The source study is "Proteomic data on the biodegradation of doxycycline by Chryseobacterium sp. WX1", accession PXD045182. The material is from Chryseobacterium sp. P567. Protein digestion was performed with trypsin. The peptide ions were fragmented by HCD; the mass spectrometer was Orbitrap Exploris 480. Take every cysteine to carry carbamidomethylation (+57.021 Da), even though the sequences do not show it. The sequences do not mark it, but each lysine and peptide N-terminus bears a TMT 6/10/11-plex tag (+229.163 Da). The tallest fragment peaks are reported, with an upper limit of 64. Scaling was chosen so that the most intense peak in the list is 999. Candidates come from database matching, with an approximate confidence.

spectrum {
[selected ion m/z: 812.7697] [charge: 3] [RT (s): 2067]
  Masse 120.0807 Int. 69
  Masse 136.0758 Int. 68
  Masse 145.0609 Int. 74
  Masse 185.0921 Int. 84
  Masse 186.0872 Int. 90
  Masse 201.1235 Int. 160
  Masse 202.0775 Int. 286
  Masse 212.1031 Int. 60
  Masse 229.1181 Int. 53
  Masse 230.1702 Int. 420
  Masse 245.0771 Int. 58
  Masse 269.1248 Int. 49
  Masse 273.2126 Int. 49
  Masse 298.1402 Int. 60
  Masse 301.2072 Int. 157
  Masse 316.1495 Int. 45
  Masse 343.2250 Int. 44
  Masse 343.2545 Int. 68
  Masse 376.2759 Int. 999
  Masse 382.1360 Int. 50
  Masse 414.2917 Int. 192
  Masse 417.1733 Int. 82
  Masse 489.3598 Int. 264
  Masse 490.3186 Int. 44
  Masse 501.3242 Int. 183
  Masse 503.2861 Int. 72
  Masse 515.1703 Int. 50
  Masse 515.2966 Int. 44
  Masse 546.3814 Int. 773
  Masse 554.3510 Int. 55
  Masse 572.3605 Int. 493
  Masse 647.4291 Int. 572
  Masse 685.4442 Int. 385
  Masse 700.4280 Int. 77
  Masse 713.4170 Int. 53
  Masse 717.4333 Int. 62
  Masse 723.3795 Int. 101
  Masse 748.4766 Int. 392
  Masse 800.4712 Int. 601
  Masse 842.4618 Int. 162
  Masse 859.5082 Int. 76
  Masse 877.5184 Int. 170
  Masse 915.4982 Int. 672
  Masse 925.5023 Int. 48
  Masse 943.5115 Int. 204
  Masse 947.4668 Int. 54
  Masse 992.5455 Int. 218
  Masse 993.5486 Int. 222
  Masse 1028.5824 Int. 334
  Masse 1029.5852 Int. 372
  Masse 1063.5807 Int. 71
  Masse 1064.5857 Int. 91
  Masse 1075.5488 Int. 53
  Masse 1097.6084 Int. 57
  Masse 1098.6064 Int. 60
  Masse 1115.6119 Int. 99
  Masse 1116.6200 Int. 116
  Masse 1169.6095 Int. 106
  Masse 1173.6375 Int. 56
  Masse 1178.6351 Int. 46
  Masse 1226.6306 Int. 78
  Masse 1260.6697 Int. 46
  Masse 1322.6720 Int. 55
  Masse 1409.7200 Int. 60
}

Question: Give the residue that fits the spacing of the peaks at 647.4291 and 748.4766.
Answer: The gap amounts to 101.0475; the matching residue is threonine (T) at residue mass 101.0477.

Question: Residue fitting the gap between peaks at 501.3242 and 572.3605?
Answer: They sit 71.0363 apart, and that matches alanine (A) (residue mass 71.0371).

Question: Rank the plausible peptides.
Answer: AISALDN[Deamidated]LSGSNADETTGIK (99%)

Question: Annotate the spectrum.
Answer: SG internal (145.0609); NA internal (186.0872); IS internal (201.1235); LD internal (229.1181); cleaved tag (230.1702); DE internal (245.0771); a1+ (273.2126); N[Deamidated]LS-H2O internal (298.1402); b1+ (301.2072); N[Deamidated]LS internal (316.1495); y1+ (376.2759); b2+ (414.2917); y2+ (489.3598); b3+ (501.3242); y3+ (546.3814); b4-H2O+ (554.3510); b4+ (572.3605); y4+ (647.4291); b5+ (685.4442); y5+ (748.4766); b6+ (800.4712); y6-H2O+ (859.5082); y6+ (877.5184); b7+ (915.4982); y7+ (992.5455); y7+ isotope (993.5486); b8+ (1028.5824); b8+ isotope (1029.5852); y8+ (1063.5807); y8+ isotope (1064.5857); b9-H2O+ (1097.6084); b9-H2O+ isotope (1098.6064); b9+ (1115.6119); b9+ isotope (1116.6200)

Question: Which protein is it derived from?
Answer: Chaperonin GroEL (groL, A0A411DKB4, Chryseobacterium indologenes), residues 422 to 441.

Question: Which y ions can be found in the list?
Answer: y1, y2, y3, y4, y5, y6, y7 and y8.

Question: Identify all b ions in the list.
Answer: b1, b2, b3, b4, b5, b6, b7, b8 and b9.